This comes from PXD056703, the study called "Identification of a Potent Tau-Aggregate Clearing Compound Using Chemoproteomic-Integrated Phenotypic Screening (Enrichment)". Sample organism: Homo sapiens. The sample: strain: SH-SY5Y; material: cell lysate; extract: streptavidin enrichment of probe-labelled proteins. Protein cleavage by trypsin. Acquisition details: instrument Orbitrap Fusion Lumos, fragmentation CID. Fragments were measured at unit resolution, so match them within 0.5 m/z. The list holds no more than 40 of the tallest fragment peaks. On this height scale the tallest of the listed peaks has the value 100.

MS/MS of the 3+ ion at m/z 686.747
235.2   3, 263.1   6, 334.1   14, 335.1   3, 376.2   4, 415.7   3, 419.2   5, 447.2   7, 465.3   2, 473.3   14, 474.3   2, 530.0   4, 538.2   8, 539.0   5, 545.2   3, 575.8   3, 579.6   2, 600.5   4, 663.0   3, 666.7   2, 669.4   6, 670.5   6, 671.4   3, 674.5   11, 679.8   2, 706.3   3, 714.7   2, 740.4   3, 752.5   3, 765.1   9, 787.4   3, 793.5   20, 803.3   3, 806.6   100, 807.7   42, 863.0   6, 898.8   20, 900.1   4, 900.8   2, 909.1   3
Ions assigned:
- 376.2: y1 +K(+229.16)
- 473.3: y2 +P
- 465.3: y4(2+) +VK(+229.16)
- 806.6: y10(2+)
- 863.0: y11(2+) +L
- 898.8: y12(2+) +A
- 263.1: b2 +VY
- 334.1: b3 +A
- 447.2: b4 +L
- 793.5: b12(2+)
- 235.2: a2
- 474.3: y2 iso1
Candidate: VYALPEDLVEVK(+229.16)PK(+229.16), 0.99
Modified residues: a TMT 6/10/11-plex tag on K12 and a TMT 6/10/11-plex tag on K14 | Formula: C91[13C]8H162N18[15N]2O26 | Monoisotopic mass: 2057.2178 Da | Explained intensity: 57% | Bond coverage: 6 of 13 | Source protein: Plastin-3 (PLS3, P13797) | Position in protein: 600-613 | Measured neutral mass: 2057.219 Da